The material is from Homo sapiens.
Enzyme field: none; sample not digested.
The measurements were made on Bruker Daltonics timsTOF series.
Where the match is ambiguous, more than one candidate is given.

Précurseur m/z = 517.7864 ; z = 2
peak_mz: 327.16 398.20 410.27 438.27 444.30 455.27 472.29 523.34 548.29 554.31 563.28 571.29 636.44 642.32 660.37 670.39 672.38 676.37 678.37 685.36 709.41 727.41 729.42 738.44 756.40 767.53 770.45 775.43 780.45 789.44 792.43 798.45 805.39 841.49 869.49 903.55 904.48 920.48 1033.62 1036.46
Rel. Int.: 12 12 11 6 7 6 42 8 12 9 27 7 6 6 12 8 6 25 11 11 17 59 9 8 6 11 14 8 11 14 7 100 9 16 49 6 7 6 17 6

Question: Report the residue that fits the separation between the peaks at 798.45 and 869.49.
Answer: The distance between the peaks is 71.04, which fits the residue mass of alanine (A), 71.04.

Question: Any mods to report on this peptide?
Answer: No reportable modification.

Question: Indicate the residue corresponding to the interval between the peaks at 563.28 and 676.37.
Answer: The interval measures 113.09 and matches leucine or isoleucine (L/I), residue mass 113.08.

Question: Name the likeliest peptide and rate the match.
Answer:
- KVMLPTGAAF - 99%

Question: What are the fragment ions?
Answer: 327.16 internal PTGA | 398.20 internal PTGAA | 444.30 a4 | 455.27 b4-NH3 | 472.29 b4 | 563.28 y6 | 670.39 b6 | 676.37 y7 | 709.41 b7-H2O | 727.41 b7 | 770.45 a8 | 780.45 b8-H2O | 798.45 b8 | 841.49 a9 | 869.49 b9

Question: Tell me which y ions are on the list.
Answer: y6 and y7.

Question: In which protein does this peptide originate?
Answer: CXXC-type zinc finger protein 5 (CXXC5, Q7LFL8), residues 309 to 318.

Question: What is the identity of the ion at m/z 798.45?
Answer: m/z 798.45 is b8: the first 8 residues (KVMLPTGA), charge 1+.